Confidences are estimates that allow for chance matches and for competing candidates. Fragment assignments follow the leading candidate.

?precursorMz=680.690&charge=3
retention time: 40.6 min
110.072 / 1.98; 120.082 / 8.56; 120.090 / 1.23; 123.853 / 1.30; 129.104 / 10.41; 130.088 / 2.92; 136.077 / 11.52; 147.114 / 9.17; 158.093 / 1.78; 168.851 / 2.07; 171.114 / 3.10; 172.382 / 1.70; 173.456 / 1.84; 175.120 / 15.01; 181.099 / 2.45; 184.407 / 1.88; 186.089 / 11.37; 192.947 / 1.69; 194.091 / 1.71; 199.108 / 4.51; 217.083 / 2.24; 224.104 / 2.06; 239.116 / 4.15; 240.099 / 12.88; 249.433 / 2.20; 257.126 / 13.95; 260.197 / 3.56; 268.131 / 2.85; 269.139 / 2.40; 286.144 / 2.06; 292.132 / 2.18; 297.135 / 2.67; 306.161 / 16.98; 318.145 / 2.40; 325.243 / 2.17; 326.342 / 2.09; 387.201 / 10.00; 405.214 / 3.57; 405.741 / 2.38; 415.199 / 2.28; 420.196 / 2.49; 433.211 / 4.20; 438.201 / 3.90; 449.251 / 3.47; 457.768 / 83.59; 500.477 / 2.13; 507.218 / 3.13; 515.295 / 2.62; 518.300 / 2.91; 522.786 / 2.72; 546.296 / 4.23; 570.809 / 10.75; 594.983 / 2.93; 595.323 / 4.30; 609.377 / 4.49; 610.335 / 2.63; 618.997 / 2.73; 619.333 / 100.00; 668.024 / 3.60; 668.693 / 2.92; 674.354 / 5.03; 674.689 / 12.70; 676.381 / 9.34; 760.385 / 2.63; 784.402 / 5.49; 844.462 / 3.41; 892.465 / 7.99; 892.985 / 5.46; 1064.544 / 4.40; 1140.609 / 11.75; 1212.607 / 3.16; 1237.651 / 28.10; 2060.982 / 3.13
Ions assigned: y1 +R at 175.120, y3 +PD at 387.201, y4 +K at 515.295, y10 at 1140.609, y10(2+) at 570.809, y11 +P at 1237.651, y11(2+) at 619.333, b2 +QG at 186.089, b3 +A at 257.126, y11-H2O(2+) at 610.335, b3-H2O at 239.116, b3-NH3 at 240.099, b5-NH3 at 438.201, b8-H2O at 784.402, a2 at 158.093, precursor-H2O(3+) at 674.354, precursor-NH3(3+) at 674.689, int(PT-CO) at 171.114, int(PT-H2O) at 181.099, int(PT) at 199.108, int(PTSF) at 433.211, int(PTSFL) at 546.296, Imm-F at 120.082
Interpretation: QGAPTSFLPPEASQLKPDR as its M+1 isotope (prob. 90%)
PTMs: none | Molecular formula: C90H143N25O29 | Calculated mass: 2038.0484 Da | Intensity explained: 51% | Bonds covered: 7 of 18 | Source protein: Heterogeneous nuclear ribonucleoprotein U-like protein 1 (HNRNPUL1, Q9BUJ2) | Residues: 147-165 | Measured neutral mass: 2039.048 Da (M+1 peak)

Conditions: Organism of origin: Homo sapiens. The peptides come from proteins digested with trypsin. Ion dissociation was performed by HCD.